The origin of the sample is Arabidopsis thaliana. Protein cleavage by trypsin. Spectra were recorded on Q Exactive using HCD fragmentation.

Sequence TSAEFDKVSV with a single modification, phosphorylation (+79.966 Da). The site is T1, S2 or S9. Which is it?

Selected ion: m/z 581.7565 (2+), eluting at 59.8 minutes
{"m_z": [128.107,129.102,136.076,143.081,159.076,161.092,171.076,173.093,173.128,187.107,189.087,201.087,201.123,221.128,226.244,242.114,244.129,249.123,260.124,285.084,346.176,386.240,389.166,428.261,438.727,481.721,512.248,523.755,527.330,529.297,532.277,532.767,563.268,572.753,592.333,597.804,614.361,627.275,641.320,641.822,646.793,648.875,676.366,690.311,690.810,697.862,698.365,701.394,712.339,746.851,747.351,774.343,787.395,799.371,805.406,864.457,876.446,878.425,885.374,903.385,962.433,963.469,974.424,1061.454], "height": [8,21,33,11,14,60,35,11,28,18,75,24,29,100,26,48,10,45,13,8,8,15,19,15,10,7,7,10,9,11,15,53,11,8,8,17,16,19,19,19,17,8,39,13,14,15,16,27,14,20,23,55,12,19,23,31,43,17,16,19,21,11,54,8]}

Site: S9. Peptide: TSAEFDKVS[Phospho]V. b2 at 189.087, y6 at 774.343 and y8 at 974.424: consistent with S9, not with S2. With the modification on S9 there is a fit to b2 at 189.087, y6 at 774.343 and y8 at 974.424; with it on T1 there is not.

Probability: 99%
Peaks accounted for:
- y2 +S[Phospho]V, 285.084
- y4 +KV, 512.248
- y5 +D, 627.275
- y6 +F, 774.343
- y7 +E, 903.385
- y8 +A, 974.424
- y9 +S, 1061.454
- b2 +TS, 189.087
- b3 +A, 260.124
- b4 +E, 389.166
- b8, 878.425
- y2-H3PO4, 187.107
- y5-H3PO4, 529.297
- y6-H3PO4, 676.366
- y7-H3PO4, 805.406
- y7-H2O, 885.374
- y8-H3PO4, 876.446
- y8-H3PO4^2, 438.727
- y9-H3PO4, 963.469
- b2-H2O, 171.076
- b3-H2O, 242.114
- a2, 161.092
- precursor-H3PO4^2, 532.767
- precursor-H2O^2, 572.753
- int SA, 159.076
- int AE-CO, 173.093
- int AE, 201.087
- int DK, 244.129